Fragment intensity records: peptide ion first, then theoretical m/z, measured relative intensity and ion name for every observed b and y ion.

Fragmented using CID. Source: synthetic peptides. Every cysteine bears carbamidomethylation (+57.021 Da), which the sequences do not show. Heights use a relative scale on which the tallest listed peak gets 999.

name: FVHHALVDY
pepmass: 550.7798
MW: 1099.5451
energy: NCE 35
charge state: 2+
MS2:
• mz=460.243 int=999 b8 2+
• mz=804.452 int=659 b7
• mz=705.383 int=380 b6
• mz=297.108 int=320 y2
• mz=919.478 int=210 b8
• mz=402.729 int=160 b7 2+
• mz=854.416 int=110 y7
• mz=182.081 int=100 y1
• mz=396.177 int=100 y3
• mz=353.195 int=80 b6 2+
• mz=592.299 int=70 b5
• mz=521.262 int=40 b4
• mz=247.144 int=30 b2
• mz=296.653 int=30 b5 2+
• mz=384.203 int=30 b3
• mz=427.711 int=30 y7 2+
• mz=717.357 int=30 y6
• mz=261.135 int=20 b4 2+
• mz=509.261 int=20 y4
• mz=580.298 int=20 y5
• mz=477.246 int=10 y8 2+

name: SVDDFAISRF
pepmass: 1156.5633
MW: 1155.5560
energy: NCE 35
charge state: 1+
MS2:
• mz=740.409 int=999 y6
• mz=855.436 int=649 y7
• mz=593.341 int=140 y5
• mz=991.484 int=130 b9
• mz=970.463 int=30 y8
• mz=635.267 int=20 b6
• mz=748.351 int=10 b7

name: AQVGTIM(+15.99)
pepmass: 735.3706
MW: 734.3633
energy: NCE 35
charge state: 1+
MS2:
• mz=570.325 int=999 b6
• mz=536.275 int=955 y5
• mz=437.206 int=166 y4
• mz=457.241 int=166 b5
• mz=279.137 int=111 y2
• mz=380.185 int=67 y3
• mz=356.193 int=22 b4
• mz=664.333 int=22 y6
• mz=299.171 int=11 b3

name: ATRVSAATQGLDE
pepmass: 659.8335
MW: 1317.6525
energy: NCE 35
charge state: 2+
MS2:
• mz=586.331 int=999 b6
• mz=1056.580 int=450 b11
• mz=886.474 int=440 b9
• mz=758.416 int=320 b8
• mz=263.087 int=260 y2
• mz=561.251 int=260 y5
• mz=515.294 int=210 b5
• mz=433.193 int=160 y4
• mz=733.336 int=150 y7
• mz=528.793 int=140 b11 2+
• mz=943.496 int=120 b10
• mz=428.262 int=100 b4
• mz=472.251 int=90 b10 2+
• mz=624.315 int=90 y12 2+
• mz=891.405 int=90 y9
• mz=804.373 int=80 y8
• mz=329.193 int=70 b3
• mz=573.791 int=70 y11 2+
• mz=443.741 int=40 b9 2+
• mz=990.474 int=40 y10
• mz=376.171 int=20 y3
• mz=1171.607 int=20 b12

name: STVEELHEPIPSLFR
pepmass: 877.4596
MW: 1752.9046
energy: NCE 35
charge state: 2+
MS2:
• mz=829.493 int=999 y7
• mz=925.426 int=509 b8
• mz=1095.595 int=470 y9
• mz=958.536 int=410 y8
• mz=619.356 int=350 y5
• mz=1135.563 int=210 b10
• mz=796.384 int=200 b7
• mz=1208.679 int=90 y10
• mz=783.420 int=60 y13 2+
• mz=659.325 int=40 b6
• mz=546.241 int=30 b5
• mz=548.301 int=30 y9 2+
• mz=660.328 int=30 b12 2+
• mz=669.364 int=30 y11 2+
• mz=733.886 int=30 y12 2+
• mz=1337.721 int=30 y11
• mz=1579.800 int=30 b14
• mz=732.440 int=20 y6
• mz=1022.479 int=20 b9
• mz=1466.764 int=20 y12
• mz=417.198 int=10 b4
• mz=435.271 int=10 y3
• mz=522.303 int=10 y4
• mz=604.843 int=10 y10 2+
• mz=833.944 int=10 y14 2+